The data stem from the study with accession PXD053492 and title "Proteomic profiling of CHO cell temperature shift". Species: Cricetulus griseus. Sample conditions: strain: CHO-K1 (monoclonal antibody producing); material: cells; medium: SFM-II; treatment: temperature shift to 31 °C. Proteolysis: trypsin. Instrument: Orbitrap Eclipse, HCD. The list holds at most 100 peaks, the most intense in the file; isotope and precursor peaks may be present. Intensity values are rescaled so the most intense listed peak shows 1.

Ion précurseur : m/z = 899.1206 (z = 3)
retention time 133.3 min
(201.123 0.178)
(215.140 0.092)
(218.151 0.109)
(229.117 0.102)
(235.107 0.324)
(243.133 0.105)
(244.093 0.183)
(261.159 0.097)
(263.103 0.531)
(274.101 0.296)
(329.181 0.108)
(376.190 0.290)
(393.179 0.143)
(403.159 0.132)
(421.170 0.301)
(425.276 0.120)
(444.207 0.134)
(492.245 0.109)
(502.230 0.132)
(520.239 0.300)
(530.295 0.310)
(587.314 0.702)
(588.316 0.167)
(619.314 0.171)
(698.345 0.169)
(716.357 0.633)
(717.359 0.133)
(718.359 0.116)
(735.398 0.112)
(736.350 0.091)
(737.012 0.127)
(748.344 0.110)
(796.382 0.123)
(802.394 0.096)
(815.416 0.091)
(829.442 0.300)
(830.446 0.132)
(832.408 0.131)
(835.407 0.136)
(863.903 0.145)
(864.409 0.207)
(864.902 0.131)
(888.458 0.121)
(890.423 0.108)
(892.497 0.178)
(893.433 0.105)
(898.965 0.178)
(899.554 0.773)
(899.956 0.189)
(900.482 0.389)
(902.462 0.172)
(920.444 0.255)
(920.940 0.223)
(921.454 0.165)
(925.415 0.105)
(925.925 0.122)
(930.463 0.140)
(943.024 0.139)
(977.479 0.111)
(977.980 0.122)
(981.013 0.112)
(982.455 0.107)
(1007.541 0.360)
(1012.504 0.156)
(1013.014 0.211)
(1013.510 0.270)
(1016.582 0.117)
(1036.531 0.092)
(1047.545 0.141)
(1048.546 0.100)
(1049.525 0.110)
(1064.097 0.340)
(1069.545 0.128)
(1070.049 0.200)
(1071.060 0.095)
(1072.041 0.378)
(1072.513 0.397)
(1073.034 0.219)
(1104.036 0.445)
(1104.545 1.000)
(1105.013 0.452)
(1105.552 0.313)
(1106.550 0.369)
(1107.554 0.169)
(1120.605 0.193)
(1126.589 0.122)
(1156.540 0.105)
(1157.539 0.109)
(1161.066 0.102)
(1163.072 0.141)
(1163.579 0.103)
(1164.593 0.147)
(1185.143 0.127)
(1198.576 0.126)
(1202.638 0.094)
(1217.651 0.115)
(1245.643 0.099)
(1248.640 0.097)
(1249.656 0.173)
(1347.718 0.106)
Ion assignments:
ion	m/z
y2 +AK	218.151
y5 +PSQ	530.295
y6 +G	587.314
y7 +E	716.357
y8 +I	829.442
y10 +FA	1047.545
y12 +LG	1217.651
b3 +SAD	274.101
b4 +F	421.170
b5 +V	520.239
b6 +V	619.314
b7 +E	748.344
y2-NH3	201.123
y3-NH3	329.181
y7-H2O	698.345
y24-H2O 2+	1202.638
b4-H2O	403.159
b5-H2O	502.230
b9-H2O	930.463
a4	393.179
a5	492.245
precursor-NH3 3+	893.433
y6 isotope	588.316
y7 isotope	717.359
y7 2nd isotope	718.359
y8 isotope	830.446
y10 isotope	1048.546
Rank 1: SADFVVESIGSEVGTLGFAIEGPSQAK - 90%
Mods: none; Chemical formula: C119H187N29O42; Theoretical neutral mass: 2694.3388 Da; Matched intensity: 27%; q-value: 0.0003